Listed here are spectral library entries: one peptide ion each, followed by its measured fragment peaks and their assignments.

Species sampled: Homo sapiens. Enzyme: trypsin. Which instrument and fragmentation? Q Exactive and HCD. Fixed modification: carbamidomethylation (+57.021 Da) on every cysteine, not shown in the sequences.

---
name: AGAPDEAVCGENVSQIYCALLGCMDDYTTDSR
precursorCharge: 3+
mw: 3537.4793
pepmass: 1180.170
peaks:
- [133.043, 0.058, "C(cam) immonium"]
- [136.076, 0.061, "Y immonium"]
- [159.091, 0.057]
- [175.119, 0.069, "y1"]
- [262.151, 0.246, "y2"]
- [303.873, 0.094]
- [304.129, 0.056]
- [324.101, 0.049, "int. YC"]
- [345.159, 0.067, "int. CAL"]
- [395.137, 0.072, "int. YCA"]
- [478.225, 0.048, "y4"]
- [541.222, 0.051, "b6"]
- [579.273, 0.115, "y5"]
- [612.260, 0.070, "b7"]
- [635.770, 0.122]
- [711.328, 0.224, "b8"]
- [734.313, 0.053]
- [742.334, 0.150, "y6"]
- [743.325, 0.061]
- [799.861, 0.139]
- [857.358, 0.113, "y7"]
- [871.360, 0.062, "b9"]
- [972.388, 0.186, "y8"]
- [1057.424, 0.080, "b11"]
- [1062.427, 0.056]
- [1063.429, 0.064]
- [1103.428, 0.175, "y9"]
- [1171.464, 0.065, "b12"]
- [1233.534, 0.089]
- [1263.455, 0.188, "y10"]
- [1270.534, 0.179, "b13"]
- [1320.481, 1.000, "y11"]
- [1357.569, 0.048, "b14"]
- [1361.590, 0.057]
- [1433.565, 0.228, "y12"]
- [1485.624, 0.113, "b15"]
- [1489.664, 0.056]
- [1546.644, 0.079, "y13"]
- [1598.704, 0.097, "b16"]
- [1617.682, 0.058, "y14"]
Match confidence: 0.99

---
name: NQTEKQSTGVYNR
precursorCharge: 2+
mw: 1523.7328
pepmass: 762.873
peaks:
- [129.102, 0.644]
- [132.077, 0.371]
- [147.112, 0.101]
- [175.119, 0.137, "y1"]
- [209.645, 0.111]
- [209.655, 0.161]
- [226.082, 0.144, "b2-NH3"]
- [229.093, 0.768]
- [243.109, 0.622, "b2"]
- [275.207, 0.127]
- [276.170, 0.415]
- [312.177, 0.112]
- [342.176, 1.000]
- [359.103, 0.106]
- [407.228, 0.494]
- [411.835, 0.100]
- [422.276, 0.454]
- [452.223, 0.290, "y3"]
- [472.218, 0.126]
- [608.311, 0.184, "y5"]
- [635.348, 0.125]
- [641.825, 0.097, "y11(2+)"]
- [689.371, 0.123]
- [705.848, 0.114, "y12(2+)"]
- [710.844, 0.103]
- [744.371, 0.106]
- [745.353, 0.385]
- [746.421, 0.658]
- [753.865, 0.186, "prec-H2O(2+)"]
- [754.358, 0.736, "prec-NH3(2+)"]
- [779.440, 0.302]
- [796.392, 0.795, "y7"]
- [874.621, 0.102]
- [913.135, 0.100]
- [924.449, 0.738, "y8"]
- [1052.546, 0.614, "y9"]
- [1138.479, 0.124]
- [1181.585, 0.539, "y10"]
- [1229.413, 0.100]
- [1282.635, 0.667, "y11"]
Match confidence: 0.99

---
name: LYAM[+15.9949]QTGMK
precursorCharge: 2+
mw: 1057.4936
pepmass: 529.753
peaks:
- [101.071, 0.046, "Q immonium"]
- [110.071, 0.120]
- [129.102, 0.237, "y1-H2O"]
- [130.086, 0.120, "y1-NH3"]
- [136.075, 1.000, "Y immonium"]
- [147.112, 0.179, "y1"]
- [171.113, 0.042]
- [171.149, 0.314]
- [175.119, 0.096]
- [199.144, 0.288]
- [201.123, 0.052]
- [207.113, 0.063, "int. YA-CO"]
- [235.107, 0.044, "int. YA"]
- [249.159, 0.728, "a2"]
- [277.154, 0.161, "b2"]
- [298.212, 0.066]
- [335.174, 0.095, "y3"]
- [362.203, 0.041]
- [401.178, 0.050]
- [436.221, 0.158, "y4"]
- [452.703, 0.042]
- [473.208, 0.044, "y8(2+)"]
- [486.252, 0.053]
- [490.261, 0.067]
- [547.252, 0.091, "y5-NH3"]
- [564.280, 0.129, "y5"]
- [572.315, 0.086]
- [586.356, 0.041]
- [647.316, 0.146, "y6-CH4SO"]
- [662.308, 0.215]
- [700.368, 0.057]
- [711.314, 0.187, "y6"]
- [718.353, 0.773, "y7-CH4SO"]
- [723.322, 0.043]
- [761.376, 0.180]
- [782.351, 0.606, "y7"]
- [860.445, 0.178]
- [874.445, 0.070]
- [881.416, 0.257, "y8-CH4SO"]
- [945.415, 0.208, "y8"]
Match confidence: 0.99